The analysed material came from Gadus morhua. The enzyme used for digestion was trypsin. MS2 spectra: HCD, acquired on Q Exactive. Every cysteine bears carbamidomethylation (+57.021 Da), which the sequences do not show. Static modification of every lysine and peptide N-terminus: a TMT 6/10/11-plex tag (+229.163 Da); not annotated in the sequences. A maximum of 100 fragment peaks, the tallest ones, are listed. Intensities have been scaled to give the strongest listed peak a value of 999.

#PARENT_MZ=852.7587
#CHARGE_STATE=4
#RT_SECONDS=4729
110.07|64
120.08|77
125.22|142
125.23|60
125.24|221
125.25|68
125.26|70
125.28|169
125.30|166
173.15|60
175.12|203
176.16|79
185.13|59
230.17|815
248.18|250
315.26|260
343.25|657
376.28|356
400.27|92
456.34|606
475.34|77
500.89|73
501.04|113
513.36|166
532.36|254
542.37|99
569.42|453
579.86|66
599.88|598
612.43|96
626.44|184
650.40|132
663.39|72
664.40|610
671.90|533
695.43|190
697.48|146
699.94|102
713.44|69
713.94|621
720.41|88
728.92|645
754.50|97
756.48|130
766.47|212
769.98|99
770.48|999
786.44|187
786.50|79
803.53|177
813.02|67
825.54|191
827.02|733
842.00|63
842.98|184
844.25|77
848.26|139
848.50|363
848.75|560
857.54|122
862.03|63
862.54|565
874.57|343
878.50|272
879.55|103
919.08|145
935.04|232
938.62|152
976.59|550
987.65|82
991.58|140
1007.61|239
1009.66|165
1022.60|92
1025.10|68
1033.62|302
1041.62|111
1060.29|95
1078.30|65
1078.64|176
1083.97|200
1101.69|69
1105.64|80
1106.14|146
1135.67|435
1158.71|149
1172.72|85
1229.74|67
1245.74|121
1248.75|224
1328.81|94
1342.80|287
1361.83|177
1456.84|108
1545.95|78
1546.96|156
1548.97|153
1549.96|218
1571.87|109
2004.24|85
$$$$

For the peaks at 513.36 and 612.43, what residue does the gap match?
The separation is 99.07, consistent with valine (V) at residue mass 99.07.

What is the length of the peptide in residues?
Peptide length = 26 residues.

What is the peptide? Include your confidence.
IGLVNKDEVLLALDNPSGNIAGTLKR
Confidence: 99%
Close rivals: none

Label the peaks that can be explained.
[(770.48, "b(10)²⁺"), (230.17, "cleaved tag"), (827.02, "b(11)²⁺"), (343.25, "b(1)"), (728.92, "y(12)²⁺"), (713.94, "b(9)²⁺"), (664.40, "b(8)²⁺"), (599.88, "b(7)²⁺"), (862.54, "b(12)²⁺"), (848.75, "p-NH3⁴⁺ 13C"), (976.59, "b(14)²⁺"), (671.90, "y(11)²⁺"), (848.50, "p-NH3⁴⁺"), (874.57, "y(6)"), (1033.62, "b(15)²⁺"), (1342.80, "y(11)"), (878.50, "y(15)²⁺"), (315.26, "a(1)"), (935.04, "y(16)²⁺"), (175.12, "y(1)"), (786.44, "y(13)²⁺"), (842.98, "y(14)²⁺"), (803.53, "y(5)"), (1078.64, "b(25)³⁺"), (513.36, "b(3)"), (1158.71, "y(9)"), (1106.14, "y(19)²⁺ 13C"), (919.08, "b(13)²⁺"), (991.58, "y(17)²⁺"), (848.26, "p-H2O⁴⁺"), (857.54, "y(6)-NH3"), (1245.74, "y(10)"), (1571.87, "y(13)"), (1456.84, "y(12)"), (542.37, "b(6)²⁺"), (612.43, "b(4)"), (400.27, "b(2)"), (1022.60, "y(25)³⁺"), (720.41, "y(12)-NH3²⁺"), (987.65, "y(7)"), (1105.64, "y(19)²⁺"), (786.50, "y(5)-NH3"), (663.39, "y(11)-NH3²⁺"), (1101.69, "y(8)"), (1025.10, "b(15)-NH3²⁺"), (579.86, "y(9)²⁺"), (185.13, "LA internal")]

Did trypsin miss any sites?
No cut occurred after K6 and K25, so the count is 2.

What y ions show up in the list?
y1, y5, y6, y7, y8, y9, y10, y11, y12, y13, y14, y15, y16, y17, y19 and y25.

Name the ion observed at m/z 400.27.
m/z 400.27, ion b(2), the first 2 residues (IG), charge 1+.